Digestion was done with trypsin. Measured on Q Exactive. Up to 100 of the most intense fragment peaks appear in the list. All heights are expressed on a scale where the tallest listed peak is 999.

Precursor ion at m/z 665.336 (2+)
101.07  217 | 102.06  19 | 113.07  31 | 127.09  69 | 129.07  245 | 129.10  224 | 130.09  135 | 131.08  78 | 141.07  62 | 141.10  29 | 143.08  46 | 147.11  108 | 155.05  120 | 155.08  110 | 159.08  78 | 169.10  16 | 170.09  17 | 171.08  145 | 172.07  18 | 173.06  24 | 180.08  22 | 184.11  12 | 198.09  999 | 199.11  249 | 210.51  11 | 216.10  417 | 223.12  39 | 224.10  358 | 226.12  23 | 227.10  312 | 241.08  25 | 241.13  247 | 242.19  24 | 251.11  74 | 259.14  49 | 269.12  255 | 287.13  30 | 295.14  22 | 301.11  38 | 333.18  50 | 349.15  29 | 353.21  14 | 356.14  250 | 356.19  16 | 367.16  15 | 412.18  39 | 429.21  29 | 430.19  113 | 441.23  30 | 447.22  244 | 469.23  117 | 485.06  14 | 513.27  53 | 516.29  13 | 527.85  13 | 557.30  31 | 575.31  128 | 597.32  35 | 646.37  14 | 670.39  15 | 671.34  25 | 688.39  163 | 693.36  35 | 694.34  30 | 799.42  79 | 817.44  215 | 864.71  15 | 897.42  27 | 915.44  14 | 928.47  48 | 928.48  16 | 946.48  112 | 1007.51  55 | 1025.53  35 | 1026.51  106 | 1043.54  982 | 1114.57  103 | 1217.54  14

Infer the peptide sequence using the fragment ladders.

The precursor at m/z 665.336, charge 2+, has a neutral mass of 1328.657 Da.

From a start of water plus a proton (19.018), the y ions read from the C-terminal end:
y1 147.11: +128.09 = K
y? 333.18: +186.07 = a gap that may be W, or A + D, or E + G (this step gives no order)
y? 447.22: +114.04 = N
y? 575.31: +128.09 = K
y? 688.39: +113.08 = L/I
y? 817.44: +129.05 = E
y? 946.48: +129.04 = E
y? 1043.54: +97.06 = P
y? 1114.57: +71.03 = A
Step from the final y ion to the whole peptide (MH+): 215.09 = a gap that may be N + T, or Q + S (this step gives no order)

b ions, from the N-terminus, starting at a proton (1.007):
b? 129.07: +128.06 = a gap that may be Q, or A + G (this step gives no order)
b? 216.10: +87.03 = S
b? 287.13: +71.03 = A

Result: <gap 128.06>SAPEELKN<gap 186.07>K, incomplete where a mass is shown. Read L as L or I.

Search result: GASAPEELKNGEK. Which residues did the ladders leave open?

128.06: GA, 128.059 by calculation
186.07: GE, 186.064 by calculation
Total: 1328.657 Da calculated, 1328.657 Da from the precursor.

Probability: 99%
Fragment annotation: 147.11 (y1), 333.18 (y3), 447.22 (y4), 575.31 (y5), 688.39 (y6), 817.44 (y7), 946.48 (y8), 1043.54 (y9), 1114.57 (y10), 129.07 (b2), 216.10 (b3), 287.13 (b4), 129.10 (y1-H2O), 130.09 (y1-NH3), 429.21 (y4-H2O), 430.19 (y4-NH3), 557.30 (y5-H2O), 670.39 (y6-H2O), 799.42 (y7-H2O), 928.48 (y8-H2O), 1025.53 (y9-H2O), 1026.51 (y9-NH3), 513.27 (y9-H2O(2+)), 198.09 (b3-H2O), 269.12 (b4-H2O), 101.07 (a2), 259.14 (a4), 131.08 (int(AS-CO)), 141.07 (int(AS-H2O)), 141.10 (int(AP-CO)), 159.08 (int(AS)), 169.10 (int(AP)), 172.07 (int(NG)), 199.11 (int(PE-CO)), 227.10 (int(PE)), 242.19 (int(LK)), 301.11 (int(NGE)), 356.14 (int(PEE)), 469.23 (int(PEEL)), 597.32 (int(PEELK)), 102.06 (E immonium)